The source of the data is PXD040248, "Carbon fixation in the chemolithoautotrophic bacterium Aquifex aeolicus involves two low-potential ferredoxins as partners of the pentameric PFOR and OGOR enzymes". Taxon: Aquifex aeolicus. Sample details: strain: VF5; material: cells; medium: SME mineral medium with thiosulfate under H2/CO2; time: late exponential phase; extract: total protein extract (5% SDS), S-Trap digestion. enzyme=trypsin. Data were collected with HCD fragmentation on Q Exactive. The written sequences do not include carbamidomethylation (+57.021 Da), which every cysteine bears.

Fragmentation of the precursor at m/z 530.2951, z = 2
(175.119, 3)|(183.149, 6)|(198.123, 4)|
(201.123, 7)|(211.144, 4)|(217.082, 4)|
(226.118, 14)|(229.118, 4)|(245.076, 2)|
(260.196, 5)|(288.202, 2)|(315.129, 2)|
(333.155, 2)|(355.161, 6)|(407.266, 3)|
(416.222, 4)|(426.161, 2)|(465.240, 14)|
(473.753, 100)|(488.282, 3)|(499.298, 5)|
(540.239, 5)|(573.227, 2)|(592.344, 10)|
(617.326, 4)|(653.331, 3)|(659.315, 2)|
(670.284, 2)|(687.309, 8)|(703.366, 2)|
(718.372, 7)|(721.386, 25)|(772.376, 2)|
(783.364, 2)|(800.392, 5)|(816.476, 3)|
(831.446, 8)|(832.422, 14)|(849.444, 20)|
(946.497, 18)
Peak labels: y(2) (260.196) | y(3) (407.266) | y(5) (592.344) | y(6) (721.386) | y(7) (849.444) | y(8) (946.497) | y(8)++ (473.753) | b(2) (211.144) | b(7) (800.392) | y(7)-NH3 (832.422) | y(7)-H2O++ (416.222) | y(8)-NH3++ (465.240) | b(7)-NH3 (783.364) | a(2) (183.149) | internal PQ-CO (198.123) | internal PQ (226.118) | internal QEG (315.129) | internal GQF (333.155) | internal PQE (355.161) | internal PQEGQ (540.239) | internal PQEGQF (687.309)
Top candidate: IPQEGQFIK, probability 99%
Precursor mass error: -0.4 ppm
Matched intensity: 80%
Bond coverage: 6 of 8
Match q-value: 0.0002
Organism: Aquifex aeolicus
Precursor neutral mass: 1058.576 Da
Specificity: one end was not made by the enzyme
Stretches of unproven order: G5-Q6, I8-K9